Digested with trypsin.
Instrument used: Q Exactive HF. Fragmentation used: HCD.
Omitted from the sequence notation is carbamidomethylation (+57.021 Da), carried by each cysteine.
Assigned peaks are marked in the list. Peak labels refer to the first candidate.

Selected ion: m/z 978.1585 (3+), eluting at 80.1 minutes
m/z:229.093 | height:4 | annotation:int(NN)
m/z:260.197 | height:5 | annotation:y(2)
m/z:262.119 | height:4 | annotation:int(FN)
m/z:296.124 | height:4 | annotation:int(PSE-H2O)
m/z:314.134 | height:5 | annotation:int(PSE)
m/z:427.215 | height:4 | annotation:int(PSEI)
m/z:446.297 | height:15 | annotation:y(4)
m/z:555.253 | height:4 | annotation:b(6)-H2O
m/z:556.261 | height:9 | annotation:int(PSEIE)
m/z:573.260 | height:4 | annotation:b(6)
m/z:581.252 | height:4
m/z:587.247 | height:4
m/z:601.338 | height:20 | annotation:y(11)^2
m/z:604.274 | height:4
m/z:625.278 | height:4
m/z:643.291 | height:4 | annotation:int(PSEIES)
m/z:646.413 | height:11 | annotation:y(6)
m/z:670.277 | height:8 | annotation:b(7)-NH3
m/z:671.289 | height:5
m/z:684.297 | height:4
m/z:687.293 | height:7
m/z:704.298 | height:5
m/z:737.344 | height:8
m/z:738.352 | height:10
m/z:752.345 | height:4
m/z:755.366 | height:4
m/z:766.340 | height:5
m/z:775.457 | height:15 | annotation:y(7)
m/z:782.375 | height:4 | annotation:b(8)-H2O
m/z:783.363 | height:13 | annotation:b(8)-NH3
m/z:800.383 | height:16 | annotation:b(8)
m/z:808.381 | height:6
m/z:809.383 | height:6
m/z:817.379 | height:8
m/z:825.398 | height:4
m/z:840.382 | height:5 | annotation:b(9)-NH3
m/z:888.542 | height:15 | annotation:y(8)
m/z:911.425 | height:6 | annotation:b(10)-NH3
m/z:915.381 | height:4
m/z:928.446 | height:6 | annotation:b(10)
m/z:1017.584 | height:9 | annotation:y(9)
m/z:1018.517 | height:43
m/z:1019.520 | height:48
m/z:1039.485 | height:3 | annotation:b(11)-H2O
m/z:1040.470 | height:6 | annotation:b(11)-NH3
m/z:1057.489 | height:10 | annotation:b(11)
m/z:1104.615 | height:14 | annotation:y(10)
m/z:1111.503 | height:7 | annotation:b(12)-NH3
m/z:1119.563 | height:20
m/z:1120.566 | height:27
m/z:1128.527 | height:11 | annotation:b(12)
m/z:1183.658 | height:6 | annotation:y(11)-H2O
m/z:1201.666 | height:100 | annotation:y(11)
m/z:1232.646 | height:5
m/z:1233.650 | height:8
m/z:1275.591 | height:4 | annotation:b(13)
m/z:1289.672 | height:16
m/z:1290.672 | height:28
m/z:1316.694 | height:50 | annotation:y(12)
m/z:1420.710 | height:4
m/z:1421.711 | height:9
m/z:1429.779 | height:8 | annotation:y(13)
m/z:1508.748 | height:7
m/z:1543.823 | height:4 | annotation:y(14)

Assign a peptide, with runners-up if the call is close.
VGNSSQNLGAEAFNNLDPSEIESISVLK (99%)
Further peaks fit a co-eluting peptide: VMDTSMGLTPLAGVMMGSR/2 at m/z 977.47, with 581.252 -> y(5), 737.344 -> y(7), 808.381 -> y(8), 1018.517 -> y(10), 1119.563 -> y(11), 1232.646 -> y(12), 1289.672 -> y(13), 1420.710 -> y(14)